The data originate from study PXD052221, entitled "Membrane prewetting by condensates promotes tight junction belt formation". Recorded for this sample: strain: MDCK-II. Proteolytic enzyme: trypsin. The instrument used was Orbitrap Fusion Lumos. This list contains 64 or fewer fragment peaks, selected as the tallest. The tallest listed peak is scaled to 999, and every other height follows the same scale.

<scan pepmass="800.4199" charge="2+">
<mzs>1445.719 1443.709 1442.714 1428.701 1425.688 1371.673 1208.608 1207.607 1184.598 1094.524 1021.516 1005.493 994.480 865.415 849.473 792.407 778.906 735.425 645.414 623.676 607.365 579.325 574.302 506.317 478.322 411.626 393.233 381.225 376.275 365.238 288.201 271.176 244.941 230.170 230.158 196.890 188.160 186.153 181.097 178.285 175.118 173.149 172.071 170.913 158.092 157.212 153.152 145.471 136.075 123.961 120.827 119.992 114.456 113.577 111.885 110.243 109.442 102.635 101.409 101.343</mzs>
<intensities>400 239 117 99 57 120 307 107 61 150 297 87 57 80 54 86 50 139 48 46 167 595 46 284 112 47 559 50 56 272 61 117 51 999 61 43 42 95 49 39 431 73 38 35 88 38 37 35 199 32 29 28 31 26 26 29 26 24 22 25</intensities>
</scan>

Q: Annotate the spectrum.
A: 175.118: y1, 288.201: y2, 579.325: y4, 865.415: y7, 1094.524: y9, 1207.607: y10, 393.233: b1, 506.317: b2, 607.365: b3, 735.425: b4, 849.473: b5, 1021.516: b7, 158.092: y1-NH3, 271.176: y2-NH3, 365.238: a1, 478.322: a2, 172.071: NG internal, 136.075: Y immonium, 230.170: whole tag

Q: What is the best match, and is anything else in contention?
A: [TMT6plex]-YITQNGDYQLR
How sure: 0.99

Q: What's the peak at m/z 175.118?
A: What appears at m/z 175.118 is y1, namely the last residue (R), charge 1+.

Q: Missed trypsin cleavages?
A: There are none.

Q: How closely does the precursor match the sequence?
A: A theoretical m/z of 800.4201 puts the error at -0.2 ppm.